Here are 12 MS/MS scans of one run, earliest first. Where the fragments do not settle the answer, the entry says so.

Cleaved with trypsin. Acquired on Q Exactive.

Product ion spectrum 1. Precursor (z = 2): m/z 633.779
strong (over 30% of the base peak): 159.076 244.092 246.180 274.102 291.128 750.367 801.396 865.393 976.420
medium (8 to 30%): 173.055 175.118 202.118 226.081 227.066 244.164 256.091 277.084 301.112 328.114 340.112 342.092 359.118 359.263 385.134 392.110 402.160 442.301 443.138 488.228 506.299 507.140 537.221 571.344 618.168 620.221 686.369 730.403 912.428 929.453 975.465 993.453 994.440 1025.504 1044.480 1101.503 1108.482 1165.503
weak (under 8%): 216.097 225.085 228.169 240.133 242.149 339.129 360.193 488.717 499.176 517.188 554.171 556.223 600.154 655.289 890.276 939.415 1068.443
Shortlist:
1) AN[+0.9840]SQDDEM[+15.9949]LVK: probable
Cleavages seen: 6 of 10
Explained peaks:
a2 159.076
int SQ 216.097
y2-H2O 228.169
int QD 244.092
y2 246.180
b3-H2O 256.091
b3 274.102
int EM[+15.9949] 277.084
int QDD 359.118
y3 359.263
int M[+15.9949]LV 360.193
b4-NH3 385.134
int DEM[+15.9949] 392.110
b4 402.160
y4-CH4SO 442.301
y8-H2O^2 488.228
y8-NH3^2 488.717
b5-H2O 499.176
y4 506.299
int DDEM[+15.9949] 507.140
b5 517.188
y5-CH4SO 571.344
y6-CH4SO 686.369
y6 750.367
y7-CH4SO 801.396
y7 865.393
b8-H2O 890.276
y8-CH4SO 929.453
y8-NH3 976.420
y8 993.453

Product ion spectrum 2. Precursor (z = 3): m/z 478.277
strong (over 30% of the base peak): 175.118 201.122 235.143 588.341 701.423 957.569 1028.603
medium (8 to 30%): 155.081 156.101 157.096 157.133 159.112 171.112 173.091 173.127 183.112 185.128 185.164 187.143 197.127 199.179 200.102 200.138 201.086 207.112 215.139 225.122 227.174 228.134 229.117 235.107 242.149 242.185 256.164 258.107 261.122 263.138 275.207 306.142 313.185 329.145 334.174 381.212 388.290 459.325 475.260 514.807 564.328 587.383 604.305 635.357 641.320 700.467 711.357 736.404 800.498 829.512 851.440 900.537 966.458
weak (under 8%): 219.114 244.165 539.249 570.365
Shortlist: not identified

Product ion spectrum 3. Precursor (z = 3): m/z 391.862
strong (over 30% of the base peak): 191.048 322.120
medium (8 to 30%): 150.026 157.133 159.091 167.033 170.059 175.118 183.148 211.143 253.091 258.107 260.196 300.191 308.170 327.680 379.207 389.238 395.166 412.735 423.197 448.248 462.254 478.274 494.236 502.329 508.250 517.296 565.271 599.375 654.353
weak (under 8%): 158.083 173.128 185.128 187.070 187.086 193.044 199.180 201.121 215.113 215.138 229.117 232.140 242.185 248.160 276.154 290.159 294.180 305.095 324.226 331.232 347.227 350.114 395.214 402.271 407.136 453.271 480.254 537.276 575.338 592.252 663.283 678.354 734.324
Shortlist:
1) MW[+31.9898]GLHDAAIK: possible
2) M[+31.9898]WGLHDAAIK: possible
Explained peaks (first sequence):
imm(W) 159.091
y2-H2O 242.185
int DAA 258.107
y2 260.196
int GLH 308.170
a2 322.120
y6^2 327.680
y3 331.232
b2 350.114
int HDAA 395.166
y4 402.271
b3 407.136
y8^2 412.735
int GLHD 423.197
y5 517.296
y6 654.353

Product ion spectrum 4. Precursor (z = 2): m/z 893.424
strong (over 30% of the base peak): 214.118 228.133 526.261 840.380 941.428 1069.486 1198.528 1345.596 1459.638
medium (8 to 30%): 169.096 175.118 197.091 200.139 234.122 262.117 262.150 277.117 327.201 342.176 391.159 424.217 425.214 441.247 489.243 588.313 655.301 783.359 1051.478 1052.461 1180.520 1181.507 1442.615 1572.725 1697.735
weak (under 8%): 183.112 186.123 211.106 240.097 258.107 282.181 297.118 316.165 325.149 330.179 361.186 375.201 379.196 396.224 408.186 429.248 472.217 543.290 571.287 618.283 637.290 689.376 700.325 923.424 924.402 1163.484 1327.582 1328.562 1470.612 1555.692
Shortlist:
1) VNLNFVDQ[+0.9840]HNGAVDSR: possible
2) VNLNFVDQHN[+0.9840]GAVDSR: unlikely
Explained peaks (first sequence):
y1 175.118
a2 186.123
b2-NH3 197.091
int NL-CO 200.139
b2 214.118
int NL 228.133
int NF-CO 234.122
int NF 262.117
y2 262.150
b3 327.201
int NLN 342.176
int NFV 361.186
int LNF 375.201
b4-NH3 424.217
b4 441.247
int NLNF 489.243
b5-NH3 571.287
b5 588.313
y7-H2O 700.325
b9-NH3 1051.478
y11-H2O 1180.520
y11-NH3 1181.507
y11 1198.528
y12-H2O 1327.582
y12-NH3 1328.562
y12 1345.596
y13-NH3 1442.615
y13 1459.638
y14-NH3 1555.692
y14 1572.725

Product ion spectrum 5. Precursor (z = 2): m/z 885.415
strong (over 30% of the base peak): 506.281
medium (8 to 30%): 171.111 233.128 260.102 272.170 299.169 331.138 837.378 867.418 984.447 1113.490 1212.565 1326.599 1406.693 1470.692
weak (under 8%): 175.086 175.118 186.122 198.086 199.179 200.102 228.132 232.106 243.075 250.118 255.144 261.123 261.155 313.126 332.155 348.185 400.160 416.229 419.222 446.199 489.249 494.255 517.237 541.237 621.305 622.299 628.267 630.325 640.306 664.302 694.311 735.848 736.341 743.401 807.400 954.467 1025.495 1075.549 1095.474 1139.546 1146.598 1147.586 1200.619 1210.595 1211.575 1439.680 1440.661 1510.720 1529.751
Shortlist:
1) GW[+15.9949]ALNVEFTDDPHPR: likely
Explained peaks:
y1 175.118
int LN 228.132
a2 232.106
y2-NH3 255.144
b2 260.102
y2 272.170
int ALN 299.169
b3-H2O 313.126
b3 331.138
y4-NH3 489.249
y4 506.281
b5-NH3 541.237
y5 621.305
b6-NH3 640.306
y7 837.378
y8 984.447
y9-H2O 1095.474
y9 1113.490
y10 1212.565
y11 1326.599
y12 1439.680
y13 1510.720

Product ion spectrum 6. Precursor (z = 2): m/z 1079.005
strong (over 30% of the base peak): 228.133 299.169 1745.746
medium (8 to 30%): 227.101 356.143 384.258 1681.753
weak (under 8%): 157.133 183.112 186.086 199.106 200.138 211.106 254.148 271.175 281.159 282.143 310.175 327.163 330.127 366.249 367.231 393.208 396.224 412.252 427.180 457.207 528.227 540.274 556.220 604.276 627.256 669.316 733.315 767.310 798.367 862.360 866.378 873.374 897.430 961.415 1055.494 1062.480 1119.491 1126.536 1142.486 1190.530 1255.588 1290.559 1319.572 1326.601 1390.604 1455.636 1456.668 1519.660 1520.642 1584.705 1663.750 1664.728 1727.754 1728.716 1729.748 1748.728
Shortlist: no confident match

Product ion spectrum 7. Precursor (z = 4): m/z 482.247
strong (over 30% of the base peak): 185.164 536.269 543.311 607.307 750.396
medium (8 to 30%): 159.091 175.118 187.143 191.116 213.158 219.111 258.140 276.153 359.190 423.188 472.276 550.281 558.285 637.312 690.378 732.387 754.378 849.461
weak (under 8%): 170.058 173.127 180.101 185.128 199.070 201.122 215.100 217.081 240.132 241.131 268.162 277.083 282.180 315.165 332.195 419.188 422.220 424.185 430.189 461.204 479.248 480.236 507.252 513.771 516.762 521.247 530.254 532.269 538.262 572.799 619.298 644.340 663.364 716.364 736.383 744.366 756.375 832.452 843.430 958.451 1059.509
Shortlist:
1) KGD[+14.0157]DKWVDTIFSLMEK: possible
2) K[+14.0157]GDDKWVDTIFSLMEK: unlikely
3) KGDD[+14.0157]KWVDTIFSLMEK: unlikely
Explained peaks (first sequence):
imm(W) 159.091
y2-H2O 258.140
y2 276.153
b3 315.165
b7^2 422.220
b4 430.189
int SLME 461.204
b13^3 507.252
b9-H2O^2 521.247
b9^2 530.254
b5 558.285
y5 607.307
a6 716.364
b6 744.366
y6 754.378
b7 843.430
y7-H2O 849.461
b8 958.451
b9 1059.509

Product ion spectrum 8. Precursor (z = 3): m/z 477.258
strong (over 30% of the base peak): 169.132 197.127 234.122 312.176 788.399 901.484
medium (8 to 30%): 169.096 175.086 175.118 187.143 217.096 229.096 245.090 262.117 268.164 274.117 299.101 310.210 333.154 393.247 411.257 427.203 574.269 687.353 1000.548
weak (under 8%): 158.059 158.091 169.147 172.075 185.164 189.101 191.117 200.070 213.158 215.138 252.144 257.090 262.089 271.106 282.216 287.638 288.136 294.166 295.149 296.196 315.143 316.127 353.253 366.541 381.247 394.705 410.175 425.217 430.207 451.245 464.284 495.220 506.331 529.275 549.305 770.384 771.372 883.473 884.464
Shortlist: unassigned

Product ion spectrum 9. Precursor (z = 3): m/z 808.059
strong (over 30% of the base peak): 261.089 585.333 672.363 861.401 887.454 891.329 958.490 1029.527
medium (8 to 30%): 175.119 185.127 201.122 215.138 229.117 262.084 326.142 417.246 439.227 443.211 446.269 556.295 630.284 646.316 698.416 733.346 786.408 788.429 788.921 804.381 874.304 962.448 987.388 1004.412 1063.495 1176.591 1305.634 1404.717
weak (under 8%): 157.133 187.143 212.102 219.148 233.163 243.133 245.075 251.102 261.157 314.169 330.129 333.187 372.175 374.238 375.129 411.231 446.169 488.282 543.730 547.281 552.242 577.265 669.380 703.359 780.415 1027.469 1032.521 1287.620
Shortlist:
1) IAEEIVFGED[+14.0157]E[+14.0157]VTTGASNDLER: possible
2) IAEEIVFGE[+14.0157]DE[+14.0157]VTTGASNDLER: unlikely
3) IAEEIVFGE[+14.0157]D[+14.0157]EVTTGASNDLER: unlikely
Explained peaks (first sequence):
a2 157.133
y1 175.119
b2 185.127
b3 314.169
int AEE 330.129
int EEI 372.175
y3 417.246
b4 443.211
b5 556.295
y5 646.316
y6 733.346
y7 804.381
y8 861.401
y9 962.448
y10 1063.495
y12-H2O 1287.620

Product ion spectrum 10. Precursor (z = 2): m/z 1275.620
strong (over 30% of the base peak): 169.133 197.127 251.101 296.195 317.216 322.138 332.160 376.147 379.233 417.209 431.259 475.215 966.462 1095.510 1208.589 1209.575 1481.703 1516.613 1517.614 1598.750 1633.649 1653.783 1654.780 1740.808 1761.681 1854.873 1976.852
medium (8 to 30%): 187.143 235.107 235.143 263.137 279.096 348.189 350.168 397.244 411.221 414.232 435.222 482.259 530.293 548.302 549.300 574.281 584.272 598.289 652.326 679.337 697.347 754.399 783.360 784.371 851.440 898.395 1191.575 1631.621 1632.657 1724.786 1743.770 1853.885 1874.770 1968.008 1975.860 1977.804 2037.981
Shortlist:
1) YVSYALLSGDSSVLEDRC[+47.9847]LNGLK: probable
Cleavages seen: 14 of 22
Explained peaks:
a2 235.143
b2 263.137
y3 317.216
int SYA 322.138
b3-H2O 332.160
int YAL 348.189
b3 350.168
y4-NH3 414.232
y4 431.259
int SYAL 435.222
b5 584.272
b6-H2O 679.337
b6 697.347
y7 851.440
y8 966.462
y9 1095.510
y10-NH3 1191.575
y10 1208.589
y13 1481.703
y15 1653.783
y15+i 1654.780
y16 1740.808
y17 1853.885
y19 2037.981

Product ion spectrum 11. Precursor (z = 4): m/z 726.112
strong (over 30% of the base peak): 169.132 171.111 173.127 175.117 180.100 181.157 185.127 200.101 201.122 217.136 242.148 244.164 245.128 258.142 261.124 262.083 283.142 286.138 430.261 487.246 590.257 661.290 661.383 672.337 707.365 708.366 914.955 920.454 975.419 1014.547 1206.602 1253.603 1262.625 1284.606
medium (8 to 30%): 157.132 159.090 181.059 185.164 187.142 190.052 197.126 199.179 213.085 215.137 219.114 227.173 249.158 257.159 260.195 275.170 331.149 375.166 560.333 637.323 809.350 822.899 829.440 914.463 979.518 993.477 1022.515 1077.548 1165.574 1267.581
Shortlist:
1) NMISGSAQADVALLM[+15.9949]VPADGNFTTAIQK with a sodium ion in place of a proton (+21.982 Da) (unlocalised): unlikely
2) NM[+15.9949]ISGSAQADVALLMVPADGNFTTAIQK + a sodium ion in place of a proton (+21.982 Da) (site open): unlikely
Explained peaks (first sequence):
y2-H2O 257.159
y2-NH3 258.142
y2 275.170
y5 560.333
b6 590.257
b7 661.290
y6 661.383
y17^2 914.463
b10 975.419
y9 979.518
y12-NH3 1267.581
y12 1284.606

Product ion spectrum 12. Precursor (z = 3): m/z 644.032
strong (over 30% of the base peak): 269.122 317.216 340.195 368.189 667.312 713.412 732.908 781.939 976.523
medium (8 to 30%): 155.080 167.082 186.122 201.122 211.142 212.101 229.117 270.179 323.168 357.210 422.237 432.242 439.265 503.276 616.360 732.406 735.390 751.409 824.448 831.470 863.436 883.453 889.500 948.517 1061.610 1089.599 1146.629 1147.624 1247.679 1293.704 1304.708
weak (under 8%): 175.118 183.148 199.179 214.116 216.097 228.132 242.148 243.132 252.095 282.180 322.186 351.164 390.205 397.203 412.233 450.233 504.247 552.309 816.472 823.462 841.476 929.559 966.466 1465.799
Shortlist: none found